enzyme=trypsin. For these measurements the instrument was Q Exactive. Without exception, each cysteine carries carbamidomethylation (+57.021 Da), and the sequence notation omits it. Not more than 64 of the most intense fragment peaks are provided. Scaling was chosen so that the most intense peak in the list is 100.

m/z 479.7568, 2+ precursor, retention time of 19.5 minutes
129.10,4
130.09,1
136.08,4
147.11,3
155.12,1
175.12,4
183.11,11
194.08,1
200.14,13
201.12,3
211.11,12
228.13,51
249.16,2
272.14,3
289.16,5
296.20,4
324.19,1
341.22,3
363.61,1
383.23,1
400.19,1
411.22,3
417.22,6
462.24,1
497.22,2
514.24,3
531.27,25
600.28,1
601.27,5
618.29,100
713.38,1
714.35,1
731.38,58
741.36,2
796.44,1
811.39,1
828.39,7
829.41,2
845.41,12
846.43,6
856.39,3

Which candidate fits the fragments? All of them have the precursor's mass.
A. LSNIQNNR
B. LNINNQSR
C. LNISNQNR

C
Matched b and y ions by option: 5 for A, 6 for B and 9 for C.

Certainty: 99%
Explained peaks: {"y1": 175.12, "y2": 289.16, "y3": 417.22, "y4": 531.27, "y5": 618.29, "y6": 731.38, "y7": 845.41, "b2": 228.13, "b3": 341.22, "y2-NH3": 272.14, "y3-NH3": 400.19, "y4-NH3": 514.24, "y5-H2O": 600.28, "y5-NH3": 601.27, "y6-NH3": 714.35, "y7-NH3": 828.39, "b2-NH3": 211.11, "b3-NH3": 324.19, "b4-NH3": 411.22, "a2": 200.14, "IS-H2O internal": 183.11, "IS internal": 201.12}